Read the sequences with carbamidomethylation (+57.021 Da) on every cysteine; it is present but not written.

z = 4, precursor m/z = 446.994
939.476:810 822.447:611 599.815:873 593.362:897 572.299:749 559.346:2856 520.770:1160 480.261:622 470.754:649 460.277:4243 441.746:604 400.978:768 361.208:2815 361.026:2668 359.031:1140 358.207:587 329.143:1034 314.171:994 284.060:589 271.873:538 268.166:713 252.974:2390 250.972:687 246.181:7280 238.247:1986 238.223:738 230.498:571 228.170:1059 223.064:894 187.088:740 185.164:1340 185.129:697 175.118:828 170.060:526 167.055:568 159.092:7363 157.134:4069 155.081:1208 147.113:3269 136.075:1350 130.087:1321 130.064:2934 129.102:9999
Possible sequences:
1) VKDGPGGKEATWVVDVK (confidence 99%)
Modified residues: none
Elemental formula: C80H129N21O25
Calculated monoisotopic mass: 1783.9468 Da
Matched intensity: 56%
Bond coverage: 7 of 16
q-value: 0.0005
Observed mass: 1783.947 Da
Fragment matches: y1 = 147.11 | y2 = 246.18 | y3 = 361.21 | y4 = 460.28 | y5 = 559.35 | b2 = 228.17 | b11^2 = 520.77 | y1-H2O = 129.10 | y1-NH3 = 130.09 | int. GP = 155.08 | int. VVD = 314.17 | imm W = 159.09

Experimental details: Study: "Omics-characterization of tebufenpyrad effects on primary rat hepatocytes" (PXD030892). Source organism: Rattus norvegicus. The sample: treatment: vehicle (DMSO); dose: 0 µM (1% DMSO); time: 24 h. The peptides result from digestion with trypsin. The instrument in this experiment was Q Exactive.